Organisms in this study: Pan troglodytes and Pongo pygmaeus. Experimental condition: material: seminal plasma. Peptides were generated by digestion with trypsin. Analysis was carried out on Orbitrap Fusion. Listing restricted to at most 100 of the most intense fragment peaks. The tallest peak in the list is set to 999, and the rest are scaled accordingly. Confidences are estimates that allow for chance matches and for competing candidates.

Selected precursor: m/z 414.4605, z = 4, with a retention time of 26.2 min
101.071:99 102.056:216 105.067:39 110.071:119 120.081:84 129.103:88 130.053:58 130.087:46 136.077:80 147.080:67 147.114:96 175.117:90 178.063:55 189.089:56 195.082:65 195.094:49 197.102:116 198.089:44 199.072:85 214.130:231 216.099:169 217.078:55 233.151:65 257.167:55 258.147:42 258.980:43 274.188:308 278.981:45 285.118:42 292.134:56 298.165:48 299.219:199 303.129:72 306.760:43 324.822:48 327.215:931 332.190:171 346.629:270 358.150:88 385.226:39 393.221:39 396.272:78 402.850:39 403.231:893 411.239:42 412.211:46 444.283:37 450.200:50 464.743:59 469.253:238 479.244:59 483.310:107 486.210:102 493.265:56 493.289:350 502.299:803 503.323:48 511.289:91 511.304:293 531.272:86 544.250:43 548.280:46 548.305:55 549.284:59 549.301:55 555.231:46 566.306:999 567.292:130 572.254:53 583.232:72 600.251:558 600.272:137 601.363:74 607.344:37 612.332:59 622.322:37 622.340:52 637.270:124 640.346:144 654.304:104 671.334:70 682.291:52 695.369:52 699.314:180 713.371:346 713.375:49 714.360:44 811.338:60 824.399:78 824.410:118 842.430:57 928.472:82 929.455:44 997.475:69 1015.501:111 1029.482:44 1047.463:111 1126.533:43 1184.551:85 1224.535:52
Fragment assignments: 101.071 Imm-Q, 102.056 Imm-E, 110.071 Imm-H, 120.081 Imm-F, 129.103 y1-H2O, 130.087 y1-NH3, 147.114 y1, 197.102 b2-NH3, 214.130 b2, 258.147 y2-NH3, 285.118 int SSQ-H2O, 299.219 a3, 303.129 int SSQ, 327.215 b3, 332.190 y3, 450.200 int SSQF, 464.743 y8++, 469.253 y4, 483.310 a5, 493.289 b5-H2O, 511.304 b5, 549.284 y5-NH3, 566.306 y5, 640.346 b6, 713.375 y6, 824.410 y7-NH3, 928.472 y8, 1015.501 y9, 1126.533 y10-H2O
Likeliest peptide: GRLPSESSQFPHGQK, probability 99%
Chemical formula: C71H111N23O23 | Precursor mass error: -5.7 ppm | Matched intensity: 41% | Bond coverage: 10 of 14 | Neutral mass: 1653.813 Da